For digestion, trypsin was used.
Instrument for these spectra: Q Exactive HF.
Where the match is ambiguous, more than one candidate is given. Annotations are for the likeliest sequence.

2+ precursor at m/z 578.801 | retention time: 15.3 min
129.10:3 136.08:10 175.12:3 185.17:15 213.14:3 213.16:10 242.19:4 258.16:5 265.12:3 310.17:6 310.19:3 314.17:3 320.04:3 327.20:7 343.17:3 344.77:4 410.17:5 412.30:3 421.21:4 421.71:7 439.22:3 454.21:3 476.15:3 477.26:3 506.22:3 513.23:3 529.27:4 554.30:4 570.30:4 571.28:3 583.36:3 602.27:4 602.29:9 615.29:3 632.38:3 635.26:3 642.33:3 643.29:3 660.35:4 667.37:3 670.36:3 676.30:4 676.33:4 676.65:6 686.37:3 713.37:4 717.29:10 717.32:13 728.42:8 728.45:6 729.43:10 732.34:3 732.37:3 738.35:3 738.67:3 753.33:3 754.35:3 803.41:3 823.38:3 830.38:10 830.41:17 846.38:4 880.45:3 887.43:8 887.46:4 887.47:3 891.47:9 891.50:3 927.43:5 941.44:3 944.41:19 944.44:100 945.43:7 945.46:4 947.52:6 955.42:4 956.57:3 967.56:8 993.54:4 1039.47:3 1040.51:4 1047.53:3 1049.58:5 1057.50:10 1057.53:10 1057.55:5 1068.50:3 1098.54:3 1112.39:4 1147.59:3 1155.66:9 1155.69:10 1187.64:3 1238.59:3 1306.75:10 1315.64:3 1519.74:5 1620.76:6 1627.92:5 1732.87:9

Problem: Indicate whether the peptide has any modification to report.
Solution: No, none to report.

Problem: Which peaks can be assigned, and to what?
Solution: y1-H2O 129.10, Y immonium 136.08, a2 185.17, b2 213.16, b3 327.20, internal NLD 343.17, y3-H2O 421.21, y3 439.22, internal NLDY 506.22, y8 2+ 529.27, p-NH3 2+ 570.30, y4 602.29, y5 717.32, y6 830.38, y7-NH3 927.43, y7 944.44, y8-NH3 1040.51, y8 1057.53

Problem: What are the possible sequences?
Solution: VLNLDYEYK
Match confidence: 99%
Lower-ranked matches: -

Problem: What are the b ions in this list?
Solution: b2 and b3.